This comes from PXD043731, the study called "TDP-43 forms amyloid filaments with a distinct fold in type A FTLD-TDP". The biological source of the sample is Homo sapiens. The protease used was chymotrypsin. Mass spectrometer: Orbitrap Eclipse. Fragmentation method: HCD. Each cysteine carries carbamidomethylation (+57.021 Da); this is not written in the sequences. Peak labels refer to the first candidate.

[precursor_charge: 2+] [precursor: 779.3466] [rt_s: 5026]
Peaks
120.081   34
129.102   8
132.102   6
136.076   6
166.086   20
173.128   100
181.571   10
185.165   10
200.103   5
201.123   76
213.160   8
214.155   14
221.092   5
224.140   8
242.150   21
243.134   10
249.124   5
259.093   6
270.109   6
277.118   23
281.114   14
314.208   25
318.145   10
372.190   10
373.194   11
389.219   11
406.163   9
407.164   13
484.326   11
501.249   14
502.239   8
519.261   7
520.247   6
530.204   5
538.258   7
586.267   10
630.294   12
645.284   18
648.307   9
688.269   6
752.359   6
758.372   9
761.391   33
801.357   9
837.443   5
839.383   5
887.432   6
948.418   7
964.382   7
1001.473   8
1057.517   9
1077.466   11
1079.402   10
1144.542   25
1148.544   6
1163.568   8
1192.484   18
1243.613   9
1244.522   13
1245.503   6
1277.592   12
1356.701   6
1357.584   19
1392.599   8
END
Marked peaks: immonium F (120.08); immonium Y (136.08); y1 (166.09); a2 (173.13); b2 (201.12); y2 (281.11); b3 (314.21); b12-H2O^2+ (630.29); b10 (1001.47); b11 (1148.54); b12 (1277.59); y12 (1357.58); b13 (1392.60)
Rank 1: TVIGDYHGSAFEDF (90%)
Calculated mass: 1556.6783 Da
Matched intensity: 40%
Bonds covered: 6 of 13
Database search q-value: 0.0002
Protein match: Band 4.1-like protein 1 (EPB41L1, Q9H4G0)
Protein positions: 623-636
Species: Homo sapiens
Residues the ladder does not order: T1-V2, G4-A10